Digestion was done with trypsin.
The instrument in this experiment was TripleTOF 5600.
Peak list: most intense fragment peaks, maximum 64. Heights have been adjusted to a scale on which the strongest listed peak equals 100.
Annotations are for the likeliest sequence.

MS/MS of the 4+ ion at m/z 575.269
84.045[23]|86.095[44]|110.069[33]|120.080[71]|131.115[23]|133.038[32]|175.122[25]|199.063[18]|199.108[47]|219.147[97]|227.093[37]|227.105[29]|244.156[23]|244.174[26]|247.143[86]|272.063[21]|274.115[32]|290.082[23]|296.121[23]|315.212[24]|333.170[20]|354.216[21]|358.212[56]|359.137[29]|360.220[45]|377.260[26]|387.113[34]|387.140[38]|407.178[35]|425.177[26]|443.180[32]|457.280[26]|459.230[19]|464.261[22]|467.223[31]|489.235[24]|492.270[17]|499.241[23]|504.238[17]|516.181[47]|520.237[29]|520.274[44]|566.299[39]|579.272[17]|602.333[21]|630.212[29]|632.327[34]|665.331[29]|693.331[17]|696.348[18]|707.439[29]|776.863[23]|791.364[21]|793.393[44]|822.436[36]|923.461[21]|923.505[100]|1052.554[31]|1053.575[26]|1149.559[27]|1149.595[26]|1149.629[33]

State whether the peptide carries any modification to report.
Yes (carbamidomethylation on C4 and carbamidomethylation on C7).

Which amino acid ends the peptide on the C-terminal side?
Lysine, K.

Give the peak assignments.
84.05 -> imm(E-H2O) | 86.10 -> imm(L/I) | 110.07 -> imm(H) | 120.08 -> imm(F) | 219.15 -> a2 | 247.14 -> b2 | 354.22 -> y6²⁺ | 358.21 -> y3 | 443.18 -> int. PETD | 457.28 -> y4 | 516.18 -> int. PEC[Carbamidomethyl]E | 566.30 -> y10-H2O²⁺ | 632.33 -> y11²⁺ | 707.44 -> y6 | 776.86 -> y13²⁺ | 822.44 -> y7 | 923.51 -> y8 | 1052.55 -> y9 | 1149.60 -> y10

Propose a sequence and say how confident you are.
FVLC[Carbamidomethyl]PEC[Carbamidomethyl]ENPETDLHVNPK, probability 99%